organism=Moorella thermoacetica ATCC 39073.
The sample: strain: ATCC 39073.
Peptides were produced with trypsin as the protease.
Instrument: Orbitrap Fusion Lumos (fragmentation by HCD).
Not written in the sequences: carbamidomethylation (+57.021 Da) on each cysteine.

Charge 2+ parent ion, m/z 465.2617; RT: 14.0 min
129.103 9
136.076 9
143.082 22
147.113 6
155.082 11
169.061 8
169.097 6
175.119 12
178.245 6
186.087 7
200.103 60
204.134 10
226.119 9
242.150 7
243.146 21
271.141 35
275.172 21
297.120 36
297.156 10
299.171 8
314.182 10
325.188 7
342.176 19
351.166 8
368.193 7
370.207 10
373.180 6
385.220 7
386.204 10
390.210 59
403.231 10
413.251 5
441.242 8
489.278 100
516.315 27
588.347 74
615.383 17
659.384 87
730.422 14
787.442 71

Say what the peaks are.
b2 143.082, y1 175.119, b3 200.103, AAV internal 242.150, a4 243.146, b4 271.141, GAAV internal 299.171, a5 314.182, b5 342.176, y4-17 373.180, y9-18^2+ 385.220, y4 390.210, a6 413.251, b6 441.242, y5 489.278, y6 588.347, y7 659.384, y8 730.422, y9 787.442

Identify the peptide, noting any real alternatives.
#1 AAGAAVVGTGR, probability 99%
Likely also present: EGQVLQAGK, charge 2, m/z 465.26; its peaks: y1 147.113, y2 204.134, y3 275.172, y4 403.231, y5 516.315, y6 615.383